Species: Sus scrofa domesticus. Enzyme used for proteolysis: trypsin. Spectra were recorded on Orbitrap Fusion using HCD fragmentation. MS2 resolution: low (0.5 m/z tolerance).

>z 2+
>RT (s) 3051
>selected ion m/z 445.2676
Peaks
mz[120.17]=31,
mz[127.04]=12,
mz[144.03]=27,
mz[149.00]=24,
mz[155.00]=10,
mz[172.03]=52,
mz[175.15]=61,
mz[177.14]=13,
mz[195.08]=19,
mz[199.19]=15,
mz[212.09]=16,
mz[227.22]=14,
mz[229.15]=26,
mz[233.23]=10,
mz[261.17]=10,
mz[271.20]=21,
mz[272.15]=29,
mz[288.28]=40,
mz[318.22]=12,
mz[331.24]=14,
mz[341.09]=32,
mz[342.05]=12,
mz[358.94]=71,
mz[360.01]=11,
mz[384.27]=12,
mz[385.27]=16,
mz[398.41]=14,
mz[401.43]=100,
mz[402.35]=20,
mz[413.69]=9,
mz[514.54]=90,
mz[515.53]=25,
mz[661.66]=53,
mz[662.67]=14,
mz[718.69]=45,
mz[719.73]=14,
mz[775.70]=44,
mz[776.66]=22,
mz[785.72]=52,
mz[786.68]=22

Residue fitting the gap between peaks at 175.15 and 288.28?
Observed 113.13, residue mass 113.08, matched to leucine or isoleucine (L/I).

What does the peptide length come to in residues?
A total of 8 residues.

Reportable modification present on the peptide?
No, nothing to report.

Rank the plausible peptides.
1. NGGFLLLR (99%)

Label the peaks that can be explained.
401.43: y3, 514.54: y4, 175.15: y1, 661.66: y5, 172.03: b2, 718.69: y6, 775.70: y7, 288.28: y2, 120.17: imm. F, 144.03: a2, 229.15: b3, 515.53: y4 iso1, 776.66: y7 iso1, 402.35: y3 iso1, 212.09: b3-17, 719.73: y6 iso1, 662.67: y5 iso1, 155.00: b2-17

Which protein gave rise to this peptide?
Mucin 20, cell surface associated (MUC20, A0A8D0UNY5), residues 473 to 480; it is shared, with other genes numbering 2.